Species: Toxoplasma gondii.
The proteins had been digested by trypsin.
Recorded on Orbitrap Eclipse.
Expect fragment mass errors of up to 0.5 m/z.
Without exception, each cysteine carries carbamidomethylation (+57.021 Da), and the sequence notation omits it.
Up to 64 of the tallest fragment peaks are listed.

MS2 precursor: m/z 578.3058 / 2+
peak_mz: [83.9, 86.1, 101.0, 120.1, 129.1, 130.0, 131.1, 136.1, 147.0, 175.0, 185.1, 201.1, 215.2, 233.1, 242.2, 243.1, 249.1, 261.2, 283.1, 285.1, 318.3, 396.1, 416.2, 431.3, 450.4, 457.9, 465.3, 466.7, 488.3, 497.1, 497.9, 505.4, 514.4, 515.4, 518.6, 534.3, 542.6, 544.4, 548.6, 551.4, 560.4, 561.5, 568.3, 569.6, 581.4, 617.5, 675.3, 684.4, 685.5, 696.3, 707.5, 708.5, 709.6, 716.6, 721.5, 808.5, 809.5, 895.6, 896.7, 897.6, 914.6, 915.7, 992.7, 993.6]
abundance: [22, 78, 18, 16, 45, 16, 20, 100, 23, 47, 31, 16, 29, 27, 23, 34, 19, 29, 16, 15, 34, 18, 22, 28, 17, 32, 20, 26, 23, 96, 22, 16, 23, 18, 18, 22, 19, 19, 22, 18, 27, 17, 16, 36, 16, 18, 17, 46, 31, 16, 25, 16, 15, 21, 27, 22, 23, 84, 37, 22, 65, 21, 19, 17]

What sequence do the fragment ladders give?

The precursor has m/z 578.3058 and charge 2+, which gives a neutral mass of 1154.597 Da.

The y series is read from the C-terminus and starts from water plus a proton (19.018):
y? 318.3: +299.3 = a mass that would fit L/I + W
y? 431.3: +113.0 = L/I
y? 544.4: +113.1 = L/I
y? 707.5: +163.1 = Y
y? 808.5: +101.0 = T
y? 895.6: +87.1 = S
y? 992.7: +97.1 = P
Gap from the last y ion to MH+: 162.9 = Y

Reading, N- to C-terminus: YPSTYLL{299.3} (unresolved stretches are given as masses). Mass does not tell L from I, so L stands for either.

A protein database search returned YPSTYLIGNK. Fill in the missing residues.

GNK accounts for the 299.3 gap (calc. 299.159).
Total: 1154.597 Da calculated, 1154.597 Da from the precursor.

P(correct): 0.99
Identified fragments: 86.1 immonium L/I, 233.1 a2, 243.1 b2-18 or y2-18, 261.2 y2 or b2, 318.3 y3, 431.3 y4, 497.1 y9^2, 544.4 y5, 569.6 p-18^2, 707.5 y6, 808.5 y7, 895.6 y8, 896.7 y8 M+1, 992.7 y9